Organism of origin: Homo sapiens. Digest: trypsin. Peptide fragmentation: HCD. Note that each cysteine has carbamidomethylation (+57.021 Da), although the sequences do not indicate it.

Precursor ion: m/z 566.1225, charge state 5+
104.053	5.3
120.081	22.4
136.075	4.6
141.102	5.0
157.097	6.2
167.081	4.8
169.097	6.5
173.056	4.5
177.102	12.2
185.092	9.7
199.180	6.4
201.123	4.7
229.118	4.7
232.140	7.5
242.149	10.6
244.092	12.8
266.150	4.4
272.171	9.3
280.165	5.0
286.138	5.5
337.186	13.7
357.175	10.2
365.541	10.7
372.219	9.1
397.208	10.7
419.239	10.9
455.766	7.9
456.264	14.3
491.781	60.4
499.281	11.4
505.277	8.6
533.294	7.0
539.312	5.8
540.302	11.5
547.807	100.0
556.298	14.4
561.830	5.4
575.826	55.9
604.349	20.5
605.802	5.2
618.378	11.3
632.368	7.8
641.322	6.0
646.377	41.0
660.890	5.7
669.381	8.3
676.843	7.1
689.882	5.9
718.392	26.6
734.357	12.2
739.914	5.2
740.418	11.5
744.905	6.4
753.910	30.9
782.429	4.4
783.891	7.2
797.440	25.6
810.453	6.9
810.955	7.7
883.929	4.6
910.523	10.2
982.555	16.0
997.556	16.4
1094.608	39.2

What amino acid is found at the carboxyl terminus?
Arginine (R)

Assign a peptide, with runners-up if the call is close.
{"ARAPHLPPAAPALDGALLPSLGALHFPR": "99%"}

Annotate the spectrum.
272.171 -> y2+, 419.239 -> y3+, 556.298 -> y4+, 669.381 -> y5+, 740.418 -> y6+, 797.440 -> y7+, 910.523 -> y8+, 455.766 -> y8++, 997.556 -> y9+, 499.281 -> y9++, 1094.608 -> y10+, 547.807 -> y10++, 365.541 -> y10+++, 604.349 -> y11++, 660.890 -> y12++, 782.429 -> y15++, 533.294 -> b5+, 646.377 -> b6+, 372.219 -> b7++, 456.264 -> b9++, 982.555 -> b10+, 491.781 -> b10++, 540.302 -> b11++, 575.826 -> b12++, 632.368 -> b13++, 689.882 -> b14++, 718.392 -> b15++, 753.910 -> b16++, 810.453 -> b17++, 744.905 -> b16-H2O++, 618.378 -> a6+, 141.102 -> internal AP-CO, 157.097 -> internal PS-CO, 167.081 -> internal PS-H2O, 169.097 -> internal AP, 173.056 -> internal DG, 185.092 -> internal PS, 201.123 -> internal SL, 229.118 -> internal LD, 242.149 -> internal GAL, 244.092 -> internal DGA, 266.150 -> internal PPA, 286.138 -> internal LDG, 337.186 -> internal PPAA, 357.175 -> internal ALDG, 397.208 -> internal PALD, 505.277 -> internal PPAAPA, 120.081 -> immonium F, 810.955 -> b17++ M+1